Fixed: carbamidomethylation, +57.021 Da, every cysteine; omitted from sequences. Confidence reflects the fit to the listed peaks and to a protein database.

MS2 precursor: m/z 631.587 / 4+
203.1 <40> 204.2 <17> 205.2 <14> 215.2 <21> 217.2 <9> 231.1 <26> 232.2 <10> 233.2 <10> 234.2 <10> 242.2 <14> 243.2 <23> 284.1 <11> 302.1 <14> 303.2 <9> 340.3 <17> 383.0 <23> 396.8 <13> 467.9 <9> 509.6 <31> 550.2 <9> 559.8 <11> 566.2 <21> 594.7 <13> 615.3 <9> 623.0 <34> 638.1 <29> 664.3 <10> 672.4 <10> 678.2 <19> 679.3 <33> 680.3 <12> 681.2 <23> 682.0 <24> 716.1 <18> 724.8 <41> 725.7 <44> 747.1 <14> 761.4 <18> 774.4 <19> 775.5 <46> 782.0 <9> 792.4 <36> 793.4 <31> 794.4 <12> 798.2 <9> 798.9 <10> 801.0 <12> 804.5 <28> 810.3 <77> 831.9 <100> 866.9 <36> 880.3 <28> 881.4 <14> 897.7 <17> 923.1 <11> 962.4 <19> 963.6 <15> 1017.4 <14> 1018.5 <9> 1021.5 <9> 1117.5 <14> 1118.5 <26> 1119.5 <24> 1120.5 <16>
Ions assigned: [(793.4, "y7+"), (880.3, "y8+"), (1017.4, "y9+"), (509.6, "y9++"), (638.1, "y12++"), (724.8, "y14++"), (810.3, "y16++"), (866.9, "y17++"), (923.1, "y18++"), (566.2, "b5+"), (679.3, "b6+"), (340.3, "b6++"), (792.4, "b7+"), (396.8, "b7++"), (962.4, "b9+"), (774.4, "b7-H2O+"), (680.3, "b6+ isotope"), (794.4, "y7+ isotope"), (881.4, "y8+ isotope"), (1018.5, "y9+ isotope")]
Peptide matches:
  IEEGHLLIGLSSSGLHSN(+0.98)GFSLVR (good, 90%)
Modified residues: deamidation on N18
Theoretical neutral mass: 2522.3129 Da
Cleavages seen: 10 of 23
Source protein: Phosphoribosylformylglycinamidine cyclo-ligase (purM, P12043)
Position in protein: 172-195
Organism: Bacillus subtilis
Order not fixed by the main ion series: I1-H5, S13-L15, N18-R24

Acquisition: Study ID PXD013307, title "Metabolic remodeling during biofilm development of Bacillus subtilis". Organism(s): Bacillus subtilis subsp. subtilis NCIB 3610 = ATCC 6051 = DSM 10. Recorded for this sample: strain: NCIB 3610; material: pellicle biofilm cells; time: 28 h. Proteins were digested with trypsin. How were the ions fragmented? By HCD. Low-resolution MS/MS; allow 0.5 m/z on fragment masses.